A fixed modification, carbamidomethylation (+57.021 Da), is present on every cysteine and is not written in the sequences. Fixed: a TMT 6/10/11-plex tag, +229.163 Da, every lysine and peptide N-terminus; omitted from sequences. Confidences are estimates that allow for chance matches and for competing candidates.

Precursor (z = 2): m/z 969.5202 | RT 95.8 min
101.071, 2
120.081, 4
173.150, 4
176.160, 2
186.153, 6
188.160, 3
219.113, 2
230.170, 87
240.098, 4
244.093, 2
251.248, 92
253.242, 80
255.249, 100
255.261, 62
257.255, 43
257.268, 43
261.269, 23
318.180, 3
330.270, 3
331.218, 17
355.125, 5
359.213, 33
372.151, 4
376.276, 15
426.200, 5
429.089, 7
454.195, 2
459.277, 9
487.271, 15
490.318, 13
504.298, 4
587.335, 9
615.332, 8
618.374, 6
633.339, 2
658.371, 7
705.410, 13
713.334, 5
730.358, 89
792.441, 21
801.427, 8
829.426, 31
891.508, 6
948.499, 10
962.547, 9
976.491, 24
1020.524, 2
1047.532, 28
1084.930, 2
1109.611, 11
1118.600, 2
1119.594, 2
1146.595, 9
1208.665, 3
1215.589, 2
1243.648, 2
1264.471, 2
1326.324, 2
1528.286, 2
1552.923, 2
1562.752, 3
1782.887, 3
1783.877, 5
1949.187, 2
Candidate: EQQDVFAVSSQNK
Estimated probability: 99%
Mods: only the fixed ones
Elemental formula: C78[13C]8H138N20[15N]2O28
Calculated monoisotopic mass: 1937.0260 Da
Mass error: -0.1 ppm
Intensity explained: 48%
Backbone bonds with an ion: 12 of 12
Matched peaks:
101.071 imm(Q)
120.081 imm(F)
230.170 tag ion
318.180 internal VFA
331.218 a1
359.213 b1
372.151 internal QQD
376.276 y1
459.277 a2
487.271 b2
490.318 y2
587.335 a3
615.332 b3
618.374 y3
705.410 y4
713.334 b4-NH3
730.358 b4
792.441 y5
801.427 a5
829.426 b5
891.508 y6
948.499 a6
962.547 y7
976.491 b6
1047.532 b7
1109.611 y8
1118.600 a8
1119.594 a8 isotope
1146.595 b8
1562.752 b12

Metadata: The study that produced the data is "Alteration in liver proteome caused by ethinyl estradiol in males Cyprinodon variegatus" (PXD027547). Organism: Cyprinodon variegatus. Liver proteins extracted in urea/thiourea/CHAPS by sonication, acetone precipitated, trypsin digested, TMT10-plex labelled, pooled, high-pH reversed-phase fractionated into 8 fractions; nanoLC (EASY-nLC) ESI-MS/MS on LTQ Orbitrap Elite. The protease here was trypsin. Instrument of acquisition: LTQ Orbitrap Elite.